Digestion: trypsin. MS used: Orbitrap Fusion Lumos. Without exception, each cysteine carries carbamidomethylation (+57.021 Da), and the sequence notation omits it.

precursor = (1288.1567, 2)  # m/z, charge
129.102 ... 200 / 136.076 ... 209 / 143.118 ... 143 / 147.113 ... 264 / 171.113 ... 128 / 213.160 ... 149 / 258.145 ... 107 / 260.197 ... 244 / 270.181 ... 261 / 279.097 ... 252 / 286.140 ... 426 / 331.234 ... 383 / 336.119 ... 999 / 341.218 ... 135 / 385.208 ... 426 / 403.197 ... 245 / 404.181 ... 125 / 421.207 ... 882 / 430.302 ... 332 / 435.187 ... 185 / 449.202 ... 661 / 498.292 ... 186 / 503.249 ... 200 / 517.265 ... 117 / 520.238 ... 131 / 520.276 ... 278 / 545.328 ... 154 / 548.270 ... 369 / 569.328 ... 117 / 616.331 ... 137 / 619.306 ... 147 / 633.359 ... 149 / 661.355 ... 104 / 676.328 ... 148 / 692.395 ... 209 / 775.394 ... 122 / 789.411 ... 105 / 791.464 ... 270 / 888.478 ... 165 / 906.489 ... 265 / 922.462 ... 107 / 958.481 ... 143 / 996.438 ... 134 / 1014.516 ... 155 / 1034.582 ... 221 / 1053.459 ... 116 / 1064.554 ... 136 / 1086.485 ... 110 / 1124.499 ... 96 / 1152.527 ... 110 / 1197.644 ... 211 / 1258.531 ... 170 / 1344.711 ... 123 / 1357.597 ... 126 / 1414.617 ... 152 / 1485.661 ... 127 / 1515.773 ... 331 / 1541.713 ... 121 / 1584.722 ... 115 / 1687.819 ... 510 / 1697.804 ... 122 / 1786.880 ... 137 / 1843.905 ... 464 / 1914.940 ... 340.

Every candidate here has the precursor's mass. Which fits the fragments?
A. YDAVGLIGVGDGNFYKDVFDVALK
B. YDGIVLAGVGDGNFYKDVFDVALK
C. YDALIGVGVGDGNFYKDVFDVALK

Choice B (YDGIVLAGVGDGNFYKDVFDVALK). Count of matched b and y ions: 22 for A, 26 for B and 20 for C.

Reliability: very high, 99%
Peak identities: 129.102 (y1-H2O+); 136.076 (Y immonium); 143.118 (GI-CO internal); 147.113 (y1+); 171.113 (GI internal); 213.160 (IV internal); 260.197 (y2+); 270.181 (GIV internal); 279.097 (b2+); 286.140 (DGI internal); 331.234 (y3+); 336.119 (b3+); 341.218 (VLAG internal); 385.208 (DGIV internal); 421.207 (a4+); 430.302 (y4+); 449.202 (b4+); 520.276 (a5+); 545.328 (y5+); 548.270 (b5+); 633.359 (a6+); 661.355 (b6+); 692.395 (y6+); 789.411 (b8+); 791.464 (y7+); 888.478 (b9+); 906.489 (y8+); 922.462 (y17++); 1014.516 (y19++); 1034.582 (y9+); 1197.644 (y10+); 1344.711 (y11+); 1515.773 (y13+); 1541.713 (b15+); 1687.819 (y15+); 1786.880 (y16+); 1843.905 (y17+); 1914.940 (y18+)